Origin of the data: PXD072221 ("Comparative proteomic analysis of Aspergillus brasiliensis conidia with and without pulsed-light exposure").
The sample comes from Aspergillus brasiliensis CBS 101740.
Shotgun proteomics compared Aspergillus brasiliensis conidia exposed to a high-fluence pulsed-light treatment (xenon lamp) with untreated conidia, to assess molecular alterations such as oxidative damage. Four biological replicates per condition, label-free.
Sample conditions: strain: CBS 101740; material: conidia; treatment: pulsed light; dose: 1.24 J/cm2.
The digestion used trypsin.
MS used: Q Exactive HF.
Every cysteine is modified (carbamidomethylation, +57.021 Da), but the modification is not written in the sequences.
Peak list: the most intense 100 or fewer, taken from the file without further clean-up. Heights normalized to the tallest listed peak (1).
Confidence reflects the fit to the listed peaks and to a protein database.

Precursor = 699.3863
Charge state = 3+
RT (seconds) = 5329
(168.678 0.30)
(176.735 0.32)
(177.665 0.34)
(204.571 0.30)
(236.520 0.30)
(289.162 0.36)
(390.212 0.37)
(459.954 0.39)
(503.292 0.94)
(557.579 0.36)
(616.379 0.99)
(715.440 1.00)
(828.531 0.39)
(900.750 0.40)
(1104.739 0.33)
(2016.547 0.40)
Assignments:
289.162,y2 +NR
390.212,y3 +T
503.292,y4 +I
616.379,y5 +L
715.440,y6 +V
828.531,y7 +I
Top hit: FVYQPLDELYIVLITNR (confidence 90%)
PTMs: none
Calculated mass: 2095.1354 Da
Precursor error: +0.8 ppm
Intensity explained: 54%
Bond coverage: 6 of 16
Source protein: Coatomer subunit delta (ASPBRDRAFT_39296, A0A1L9UR04)
Protein's organism: Aspergillus brasiliensis
Measured neutral mass: 2095.137 Da
Residues whose order the peaks leave open: F1-Y10, N16-R17